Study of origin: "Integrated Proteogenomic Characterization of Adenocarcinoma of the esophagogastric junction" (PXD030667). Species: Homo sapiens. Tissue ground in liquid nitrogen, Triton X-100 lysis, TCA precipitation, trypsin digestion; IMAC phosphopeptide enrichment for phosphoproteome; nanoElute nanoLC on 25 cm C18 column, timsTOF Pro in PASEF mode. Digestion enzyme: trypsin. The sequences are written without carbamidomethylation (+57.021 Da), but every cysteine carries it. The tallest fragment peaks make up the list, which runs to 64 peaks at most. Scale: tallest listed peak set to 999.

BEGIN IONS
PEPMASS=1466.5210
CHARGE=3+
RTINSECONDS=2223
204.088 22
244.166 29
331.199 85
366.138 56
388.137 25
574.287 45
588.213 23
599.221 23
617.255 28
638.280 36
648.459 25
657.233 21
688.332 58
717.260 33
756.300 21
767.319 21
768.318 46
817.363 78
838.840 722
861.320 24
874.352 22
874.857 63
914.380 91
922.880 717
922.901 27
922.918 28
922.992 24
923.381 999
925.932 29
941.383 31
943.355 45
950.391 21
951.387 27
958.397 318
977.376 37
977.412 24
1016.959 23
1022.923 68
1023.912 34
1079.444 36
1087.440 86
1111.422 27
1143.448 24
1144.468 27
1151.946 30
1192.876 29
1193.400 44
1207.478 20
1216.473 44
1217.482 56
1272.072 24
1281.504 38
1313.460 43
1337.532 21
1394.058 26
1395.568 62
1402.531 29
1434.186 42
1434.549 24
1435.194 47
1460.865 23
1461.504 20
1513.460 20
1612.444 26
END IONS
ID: WVEDSDES(ph)GDT(ph)DDPEEEEEEAPAPNEEETCENNESPK (0.90)
Formula: C169H247N43O89P2S
Mass error: +2.1 ppm
Matched intensity: 53%
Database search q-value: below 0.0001
Protein's organism: Homo sapiens
Observed mass: 4396.541 Da
Residues the ladder does not order: W1-S5, D6-E7, S8-D13, P14-E16, P24-E27, E28-T29, N33-E34, P36-K37
Annotated peaks: 244.166: y2, 331.199: y3, 574.287: y5, 617.255: b5, 638.280: int(PAPNEE), 688.332: y6, 817.363: y7, 838.840: y14^2, 861.320: b7, 874.352: y15^2, 914.380: y16-NH3^2, 922.880: y16^2, 958.397: y17^2, 977.412: y8, 1022.923: y18^2, 1087.440: y19^2, 1143.448: y20-NH3^2, 1151.946: y20^2, 1207.478: y10, 1216.473: y21^2, 1394.058: y24^2, 1460.865: p-NH3^3, 1513.460: b13-H3PO4